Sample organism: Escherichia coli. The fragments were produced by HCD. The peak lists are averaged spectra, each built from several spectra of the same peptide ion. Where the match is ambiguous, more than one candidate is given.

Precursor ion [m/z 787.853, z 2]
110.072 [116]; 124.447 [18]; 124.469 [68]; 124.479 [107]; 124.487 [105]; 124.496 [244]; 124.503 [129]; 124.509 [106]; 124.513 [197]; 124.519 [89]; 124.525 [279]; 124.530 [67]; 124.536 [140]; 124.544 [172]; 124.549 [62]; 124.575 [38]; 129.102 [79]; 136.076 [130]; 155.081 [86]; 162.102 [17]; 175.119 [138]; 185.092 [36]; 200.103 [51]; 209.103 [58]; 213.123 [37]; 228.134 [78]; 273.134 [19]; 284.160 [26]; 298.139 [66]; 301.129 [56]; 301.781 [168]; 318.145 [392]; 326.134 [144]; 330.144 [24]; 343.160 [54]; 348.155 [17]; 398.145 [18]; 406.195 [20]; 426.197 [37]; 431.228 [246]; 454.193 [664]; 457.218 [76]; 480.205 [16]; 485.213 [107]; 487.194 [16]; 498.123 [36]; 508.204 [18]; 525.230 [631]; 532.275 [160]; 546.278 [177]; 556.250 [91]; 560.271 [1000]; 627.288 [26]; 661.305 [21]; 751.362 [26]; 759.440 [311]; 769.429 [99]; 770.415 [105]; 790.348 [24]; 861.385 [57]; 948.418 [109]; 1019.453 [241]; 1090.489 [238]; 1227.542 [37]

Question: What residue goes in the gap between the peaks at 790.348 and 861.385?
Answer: With a residue mass of 71.037, alanine (A) matches the gap of 71.037.

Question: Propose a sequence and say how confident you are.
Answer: PSYHAASAEDGWQR (99%)

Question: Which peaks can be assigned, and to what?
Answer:
  110.072 imm. H
  136.076 imm. Y
  175.119 y1
  185.092 b2
  330.144 b3-H2O
  348.155 b3
  457.218 a4
  485.213 b4
  546.278 y4
  556.250 b5
  627.288 b6
  661.305 y5
  790.348 y6
  861.385 y7
  948.418 y8
  1019.453 y9
  1090.489 y10
  1227.542 y11

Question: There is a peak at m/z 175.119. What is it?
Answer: Ion y1 is the peak at m/z 175.119: the last residue (R), charge 1+.

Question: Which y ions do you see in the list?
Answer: y1, y4, y5, y6, y7, y8, y9, y10 and y11.

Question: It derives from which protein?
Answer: Putative carboxymethylenebutenolidase (ysgA, P56262), residues 244 to 257.

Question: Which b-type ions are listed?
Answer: b2, b3, b4, b5 and b6.